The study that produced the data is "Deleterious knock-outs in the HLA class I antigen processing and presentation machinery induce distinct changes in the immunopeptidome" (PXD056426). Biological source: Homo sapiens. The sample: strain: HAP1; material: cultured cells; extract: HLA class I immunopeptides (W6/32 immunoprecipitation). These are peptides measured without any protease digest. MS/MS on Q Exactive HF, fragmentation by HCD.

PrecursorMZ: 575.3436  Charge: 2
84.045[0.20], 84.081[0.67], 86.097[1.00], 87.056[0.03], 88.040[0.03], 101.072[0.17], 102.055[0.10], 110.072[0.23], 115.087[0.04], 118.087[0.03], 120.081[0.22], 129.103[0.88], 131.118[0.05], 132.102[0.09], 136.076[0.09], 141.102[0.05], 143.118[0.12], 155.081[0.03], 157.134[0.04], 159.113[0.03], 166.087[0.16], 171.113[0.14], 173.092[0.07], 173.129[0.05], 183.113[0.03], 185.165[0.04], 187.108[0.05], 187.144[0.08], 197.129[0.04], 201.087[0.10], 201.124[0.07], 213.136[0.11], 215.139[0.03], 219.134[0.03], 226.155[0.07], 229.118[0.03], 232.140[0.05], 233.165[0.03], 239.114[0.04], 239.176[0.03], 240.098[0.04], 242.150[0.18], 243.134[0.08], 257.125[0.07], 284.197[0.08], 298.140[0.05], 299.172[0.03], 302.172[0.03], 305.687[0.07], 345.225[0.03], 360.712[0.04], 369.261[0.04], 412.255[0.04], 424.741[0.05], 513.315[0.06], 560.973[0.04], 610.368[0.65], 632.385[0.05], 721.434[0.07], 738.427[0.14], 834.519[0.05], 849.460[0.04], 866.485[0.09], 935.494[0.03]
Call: GLLQQPPALGR
Posterior probability: 0.99
Runners-up: nothing close
Modifications: none; Calculated mass: 1148.6666 Da; Precursor error: +5.3 ppm; Explained intensity: 41%; Bonds covered: 7 of 10; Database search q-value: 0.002; Taxon: Homo sapiens; Order not fixed by the main ion series: G1-L2, P7-A8, G10-R11
Explained peaks: y2 232.14; y3 345.23; y5 513.32; y6 610.37; y6^2+ 305.69; y7 738.43; y8 866.49; b2 171.11; b3 284.20; b4 412.26; y8-17 849.46; a2 143.12; ALG internal 242.15; Q-17 immonium 84.05; L/I immonium 86.10; Q immonium 101.07